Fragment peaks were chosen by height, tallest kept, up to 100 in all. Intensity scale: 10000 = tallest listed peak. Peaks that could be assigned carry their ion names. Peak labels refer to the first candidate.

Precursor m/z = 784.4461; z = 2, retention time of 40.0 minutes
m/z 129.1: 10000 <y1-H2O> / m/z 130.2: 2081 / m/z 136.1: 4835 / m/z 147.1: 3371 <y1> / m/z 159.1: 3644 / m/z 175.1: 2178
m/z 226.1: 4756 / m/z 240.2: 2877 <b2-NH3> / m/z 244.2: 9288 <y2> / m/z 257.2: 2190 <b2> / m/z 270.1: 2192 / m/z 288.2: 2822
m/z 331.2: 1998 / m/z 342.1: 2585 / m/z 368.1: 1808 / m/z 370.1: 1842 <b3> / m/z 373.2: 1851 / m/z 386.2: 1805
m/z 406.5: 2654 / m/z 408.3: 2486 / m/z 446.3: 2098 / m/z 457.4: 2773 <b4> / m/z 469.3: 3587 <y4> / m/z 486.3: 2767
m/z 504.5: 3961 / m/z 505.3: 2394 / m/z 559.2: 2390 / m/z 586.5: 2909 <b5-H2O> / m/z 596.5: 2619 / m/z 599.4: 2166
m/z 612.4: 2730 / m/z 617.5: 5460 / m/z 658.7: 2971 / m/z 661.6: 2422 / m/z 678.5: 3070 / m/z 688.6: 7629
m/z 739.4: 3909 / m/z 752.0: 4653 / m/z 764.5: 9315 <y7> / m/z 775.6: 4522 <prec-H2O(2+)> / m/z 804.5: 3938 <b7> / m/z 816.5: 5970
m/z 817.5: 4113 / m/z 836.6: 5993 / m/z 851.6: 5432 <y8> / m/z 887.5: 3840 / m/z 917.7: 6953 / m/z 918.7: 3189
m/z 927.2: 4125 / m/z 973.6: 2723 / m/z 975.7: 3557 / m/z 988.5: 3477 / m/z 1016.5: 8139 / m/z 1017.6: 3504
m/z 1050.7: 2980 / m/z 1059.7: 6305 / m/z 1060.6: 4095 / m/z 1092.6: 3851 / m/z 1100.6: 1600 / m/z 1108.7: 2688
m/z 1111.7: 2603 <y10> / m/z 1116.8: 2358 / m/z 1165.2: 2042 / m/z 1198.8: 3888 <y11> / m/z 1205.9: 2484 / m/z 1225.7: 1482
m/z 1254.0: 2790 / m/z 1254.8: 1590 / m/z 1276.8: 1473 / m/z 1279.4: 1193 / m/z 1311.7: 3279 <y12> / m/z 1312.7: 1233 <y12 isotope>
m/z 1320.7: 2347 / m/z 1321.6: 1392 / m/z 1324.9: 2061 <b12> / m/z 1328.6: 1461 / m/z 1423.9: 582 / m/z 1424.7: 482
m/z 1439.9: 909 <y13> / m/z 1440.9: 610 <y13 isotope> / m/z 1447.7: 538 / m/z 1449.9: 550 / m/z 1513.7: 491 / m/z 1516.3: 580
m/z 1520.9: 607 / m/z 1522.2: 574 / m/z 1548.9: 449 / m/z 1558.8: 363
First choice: KQLSFISPPTPQPK
Est. probability: 0.99
Precursor error: +0.4 ppm; Bond coverage: 9 of 13; Protein: U4/U6 small nuclear ribonucleoprotein Prp3 (PRPF3, O43395); Species: Homo sapiens; Neutral mass: 1566.878 Da; Residues whose order the peaks leave open: F5-I6, P8-T10, P11-Q12

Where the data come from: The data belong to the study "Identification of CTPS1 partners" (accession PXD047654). Species of origin: Homo sapiens. Recorded for this sample: strain: HEK293T; material: cells; extract: GFP-Trap immunoprecipitate, on-bead tryptic digest. The sample was digested using trypsin. Fragmentation by HCD; spectra measured on Orbitrap Fusion. Fragment tolerance: 0.5 m/z.